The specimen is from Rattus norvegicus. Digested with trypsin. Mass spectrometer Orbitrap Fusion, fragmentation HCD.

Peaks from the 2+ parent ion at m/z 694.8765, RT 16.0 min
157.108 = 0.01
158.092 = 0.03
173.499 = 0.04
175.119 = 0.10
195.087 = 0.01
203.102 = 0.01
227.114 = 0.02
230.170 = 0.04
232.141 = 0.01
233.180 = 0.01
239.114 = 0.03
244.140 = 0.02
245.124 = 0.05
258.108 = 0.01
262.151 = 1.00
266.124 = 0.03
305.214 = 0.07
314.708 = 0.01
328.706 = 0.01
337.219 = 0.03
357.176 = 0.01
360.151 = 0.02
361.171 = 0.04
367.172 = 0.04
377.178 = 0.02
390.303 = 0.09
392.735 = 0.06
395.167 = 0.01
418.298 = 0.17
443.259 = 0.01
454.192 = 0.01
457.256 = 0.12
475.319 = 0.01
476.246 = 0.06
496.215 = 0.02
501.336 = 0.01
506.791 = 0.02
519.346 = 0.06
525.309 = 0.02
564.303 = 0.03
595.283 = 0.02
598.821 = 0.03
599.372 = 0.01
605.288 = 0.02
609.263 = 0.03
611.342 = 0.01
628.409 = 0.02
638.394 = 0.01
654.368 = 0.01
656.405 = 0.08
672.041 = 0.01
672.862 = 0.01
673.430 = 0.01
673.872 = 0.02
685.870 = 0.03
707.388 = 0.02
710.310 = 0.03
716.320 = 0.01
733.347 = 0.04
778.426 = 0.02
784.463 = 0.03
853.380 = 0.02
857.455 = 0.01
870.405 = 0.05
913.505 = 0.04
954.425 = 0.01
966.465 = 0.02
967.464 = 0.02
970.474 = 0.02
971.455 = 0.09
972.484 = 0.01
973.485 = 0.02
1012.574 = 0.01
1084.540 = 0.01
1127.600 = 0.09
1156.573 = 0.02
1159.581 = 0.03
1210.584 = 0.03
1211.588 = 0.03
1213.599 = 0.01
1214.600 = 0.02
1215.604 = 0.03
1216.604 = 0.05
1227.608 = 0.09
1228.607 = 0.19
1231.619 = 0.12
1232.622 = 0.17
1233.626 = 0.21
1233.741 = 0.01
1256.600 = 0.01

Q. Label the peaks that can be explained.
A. 175.119 = y1 +R, 262.151 = y2 +S, 377.178 = y3 +D, 476.246 = y4 +V, 605.288 = y5 +E, 733.347 = y6 +Q, 870.405 = y7 +H, 971.455 = y8 +T, 418.298 = b1 +[TMTpro]-I, 519.346 = b2 +T, 656.405 = b3 +H, 784.463 = b4 +Q, 392.735 = b4^2, 913.505 = b5 +E, 457.256 = b5^2, 1012.574 = b6 +V, 506.791 = b6^2, 1127.600 = b7 +D, 564.303 = b7^2, 157.108 = y1-H2O, 158.092 = y1-NH3, 244.140 = y2-H2O, 245.124 = y2-NH3, 360.151 = y3-NH3, 716.320 = y6-NH3, 853.380 = y7-NH3, 954.425 = y8-NH3, 501.336 = b2-H2O, 638.394 = b3-H2O, 390.303 = a1, 628.409 = a3, 685.870 = parent-H2O^2, 239.114 = int. TH, 258.108 = int. QE, 266.124 = int. HQ, 357.176 = int. QEV, 367.172 = int. THQ, 395.167 = int. HQE, 496.215 = int. THQE, 305.214 = intact tag

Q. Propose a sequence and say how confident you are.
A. [TMTpro]-ITHQEVDSR, confident

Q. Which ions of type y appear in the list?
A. y1, y2, y3, y4, y5, y6, y7 and y8.

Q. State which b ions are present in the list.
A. b1, b2, b3, b4, b5, b6 and b7.